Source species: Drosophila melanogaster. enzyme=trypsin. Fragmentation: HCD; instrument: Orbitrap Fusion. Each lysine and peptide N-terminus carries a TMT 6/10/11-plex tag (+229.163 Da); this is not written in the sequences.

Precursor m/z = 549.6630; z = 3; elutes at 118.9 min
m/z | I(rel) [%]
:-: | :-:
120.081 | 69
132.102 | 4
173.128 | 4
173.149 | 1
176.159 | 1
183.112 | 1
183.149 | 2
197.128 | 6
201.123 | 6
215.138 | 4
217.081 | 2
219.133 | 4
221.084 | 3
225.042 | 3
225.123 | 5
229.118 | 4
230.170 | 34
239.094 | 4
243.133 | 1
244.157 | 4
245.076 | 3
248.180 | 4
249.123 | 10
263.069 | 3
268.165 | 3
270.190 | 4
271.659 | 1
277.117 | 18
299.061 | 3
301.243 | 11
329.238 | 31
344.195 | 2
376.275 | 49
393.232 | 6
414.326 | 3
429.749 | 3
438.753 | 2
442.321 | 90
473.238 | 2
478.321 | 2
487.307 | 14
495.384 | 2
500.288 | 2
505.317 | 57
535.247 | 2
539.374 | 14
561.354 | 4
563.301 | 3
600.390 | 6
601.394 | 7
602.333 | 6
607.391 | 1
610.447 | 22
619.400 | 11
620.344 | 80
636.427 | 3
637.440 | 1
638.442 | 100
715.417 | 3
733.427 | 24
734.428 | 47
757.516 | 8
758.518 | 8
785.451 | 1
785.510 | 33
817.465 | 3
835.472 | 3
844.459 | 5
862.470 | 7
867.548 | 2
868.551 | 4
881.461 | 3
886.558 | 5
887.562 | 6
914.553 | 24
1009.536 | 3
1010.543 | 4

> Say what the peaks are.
{"y1 +K": 376.275, "y2 +E": 505.317, "y3 +D": 620.344, "y4 +L": 733.427, "y5 +E": 862.470, "y6 +F": 1009.536, "b1 +V": 329.238, "b2 +L": 442.321, "b3 +P": 539.374, "b4 +V": 638.442, "b5 +F": 785.510, "b6 +E": 914.553, "y2-H2O": 487.307, "y2-H2O 2+": 244.157, "y3-H2O": 602.333, "y4-H2O": 715.417, "y5-H2O": 844.459, "a1": 301.243, "a2": 414.326, "a4": 610.447, "a5": 757.516, "a6": 886.558, "int(PV)": 197.128, "int(LD-CO)": 201.123, "int(EL-CO)": 215.138, "int(DE-CO)": 217.081, "int(EL-H2O)": 225.123, "int(LD)": 229.118, "int(EL)": 243.133, "int(DE)": 245.076, "int(FE-CO)": 249.123, "int(FE)": 277.117, "int(PVF)": 344.195, "int(PVFE)": 473.238, "immonium F": 120.081, "tag ion": 230.170}

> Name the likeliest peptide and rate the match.
VLPVFELDEK
Estimated confidence: firm

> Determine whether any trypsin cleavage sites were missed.
It has none.